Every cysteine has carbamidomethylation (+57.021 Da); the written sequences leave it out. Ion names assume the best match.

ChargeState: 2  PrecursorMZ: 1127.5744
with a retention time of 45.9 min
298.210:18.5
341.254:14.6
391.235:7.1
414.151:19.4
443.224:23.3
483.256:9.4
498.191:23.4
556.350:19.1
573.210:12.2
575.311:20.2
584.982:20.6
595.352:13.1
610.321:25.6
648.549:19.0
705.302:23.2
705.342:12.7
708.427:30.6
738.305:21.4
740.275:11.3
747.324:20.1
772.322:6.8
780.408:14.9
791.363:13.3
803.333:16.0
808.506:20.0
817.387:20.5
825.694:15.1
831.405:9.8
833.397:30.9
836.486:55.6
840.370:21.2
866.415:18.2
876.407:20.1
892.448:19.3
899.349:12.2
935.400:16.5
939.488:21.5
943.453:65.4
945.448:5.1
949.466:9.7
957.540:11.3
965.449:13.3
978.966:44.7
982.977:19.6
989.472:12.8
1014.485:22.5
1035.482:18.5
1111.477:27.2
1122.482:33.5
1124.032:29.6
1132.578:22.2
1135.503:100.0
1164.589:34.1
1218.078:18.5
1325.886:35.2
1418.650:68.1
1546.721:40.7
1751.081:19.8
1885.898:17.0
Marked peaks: 1418.650 is y13, 1546.721 is y14 +Q, 1885.898 is y17 +PEI, 943.453 is y17^2+, 978.966 is y18^2+ +A, 1014.485 is y19^2+ +A, 298.210 is b3 +LIA, 595.352 is b6 +APE, 708.427 is b7 +I, 836.486 is b8 +Q
Suggested sequence: LIAAPEIQPTAESTSAQQGWR (confidence 90%)
PTMs: none
Mass error: -2.1 ppm
Intensity explained: 28%
Backbone bonds with an ion: 6 of 20
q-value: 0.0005
Precursor neutral mass: 2253.134 Da
Order taken from the database: P5-E6, P9-R21

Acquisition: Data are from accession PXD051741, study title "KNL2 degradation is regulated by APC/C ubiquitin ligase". The sample was taken from Arabidopsis thaliana. Experimental condition: extract: IgG bead affinity purification, in-gel tryptic digest. Peptides were generated by digestion with trypsin. The mass spectrometer was maXis.